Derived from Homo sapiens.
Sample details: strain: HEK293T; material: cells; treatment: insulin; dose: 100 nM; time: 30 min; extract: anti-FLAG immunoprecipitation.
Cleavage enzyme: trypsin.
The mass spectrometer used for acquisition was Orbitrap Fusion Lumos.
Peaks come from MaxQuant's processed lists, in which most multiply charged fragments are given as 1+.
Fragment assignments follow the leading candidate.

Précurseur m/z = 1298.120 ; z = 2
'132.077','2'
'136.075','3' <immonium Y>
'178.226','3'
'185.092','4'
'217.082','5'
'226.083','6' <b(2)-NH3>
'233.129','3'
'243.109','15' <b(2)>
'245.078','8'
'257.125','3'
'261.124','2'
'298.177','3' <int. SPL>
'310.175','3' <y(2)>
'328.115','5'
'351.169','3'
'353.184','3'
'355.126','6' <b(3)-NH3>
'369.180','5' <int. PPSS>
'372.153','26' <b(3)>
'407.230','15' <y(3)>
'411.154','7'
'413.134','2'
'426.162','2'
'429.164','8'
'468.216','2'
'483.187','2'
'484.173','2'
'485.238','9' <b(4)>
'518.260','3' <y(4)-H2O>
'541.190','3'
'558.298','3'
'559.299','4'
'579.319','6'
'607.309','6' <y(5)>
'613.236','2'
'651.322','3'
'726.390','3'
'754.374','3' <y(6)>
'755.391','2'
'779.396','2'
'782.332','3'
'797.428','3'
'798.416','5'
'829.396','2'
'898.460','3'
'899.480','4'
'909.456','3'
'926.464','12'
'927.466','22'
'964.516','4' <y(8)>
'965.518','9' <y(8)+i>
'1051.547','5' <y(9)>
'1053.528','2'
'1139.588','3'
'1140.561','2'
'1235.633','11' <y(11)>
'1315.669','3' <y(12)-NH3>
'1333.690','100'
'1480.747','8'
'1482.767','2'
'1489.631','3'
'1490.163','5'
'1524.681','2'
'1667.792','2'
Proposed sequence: NQEIQQGEDAFPPSSPLFAEPYK picked at isotope +3
Est. probability: 90%
Modified residues: none | Formula: C117H170N28O39 | Monoisotopic mass: 2591.2180 Da | Source protein: AF4/FMR2 family member 4 (AFF4, Q9UHB7) | Residues: 18-40 | Observed mass: 2594.225 Da (M+3 peak) | Order not fixed by the main ion series: N1-Q2, Q5-P12, P13-S14, P16-L17, A19-E20, Y22-K23